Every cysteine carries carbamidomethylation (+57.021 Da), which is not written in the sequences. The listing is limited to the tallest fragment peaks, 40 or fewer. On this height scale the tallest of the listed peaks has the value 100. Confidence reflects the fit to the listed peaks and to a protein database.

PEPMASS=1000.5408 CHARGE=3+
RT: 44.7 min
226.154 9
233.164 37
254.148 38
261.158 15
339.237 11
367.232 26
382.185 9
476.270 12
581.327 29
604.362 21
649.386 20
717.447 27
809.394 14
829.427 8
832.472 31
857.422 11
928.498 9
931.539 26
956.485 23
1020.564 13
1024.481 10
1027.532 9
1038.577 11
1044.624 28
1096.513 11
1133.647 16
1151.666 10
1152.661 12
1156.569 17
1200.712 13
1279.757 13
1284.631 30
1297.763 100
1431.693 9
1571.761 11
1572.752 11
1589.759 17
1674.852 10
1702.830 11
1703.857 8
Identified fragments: 233.164 -> a2+, 254.148 -> int. PGV, 261.158 -> b2+, 367.232 -> int. IPGV, 382.185 -> int. PFH, 476.270 -> y4+, 581.327 -> int. PGVLVD, 604.362 -> y5+, 649.386 -> y12++, 717.447 -> y6+, 829.427 -> a7+, 832.472 -> y7+, 857.422 -> b7+, 928.498 -> a8+, 931.539 -> y8+, 956.485 -> b8+, 1027.532 -> b9+, 1044.624 -> y9+, 1156.569 -> b10+, 1200.712 -> y11+, 1279.757 -> y12-H2O+, 1284.631 -> b11+, 1297.763 -> y12+, 1431.693 -> b12+, 1571.761 -> b14-H2O+, 1572.752 -> b14-NH3+, 1589.759 -> b14+, 1674.852 -> a15+, 1702.830 -> b15+
Candidate sequences:
1. FLSQPFHVAEQFTGIPGVLVDIKDTIK (0.99)
Mods: none
Molecular formula: C141H219N33O39
Precursor mass error: -5.4 ppm
Matched intensity: 83%
Bond coverage: 16 of 26
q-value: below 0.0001
Observed mass: 2998.601 Da
Order not fixed by the main ion series: F1-L2, S3-H7, T13-G14, G17-V18, D24-K27

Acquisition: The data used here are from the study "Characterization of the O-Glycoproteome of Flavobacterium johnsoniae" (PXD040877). Origin (species): Flavobacterium johnsoniae UW101. Cells fractionated into membrane, soluble and culture fluid; SDS-PAGE, 12 gel bands excised, in-gel trypsin digestion; label-free LC-MS/MS on Orbitrap Fusion Lumos. Experimental condition: strain: UW101; material: soluble fraction; extract: SDS-PAGE gel bands, trypsin digest. Peptides were generated by digestion with trypsin. Spectra from Orbitrap Fusion Lumos.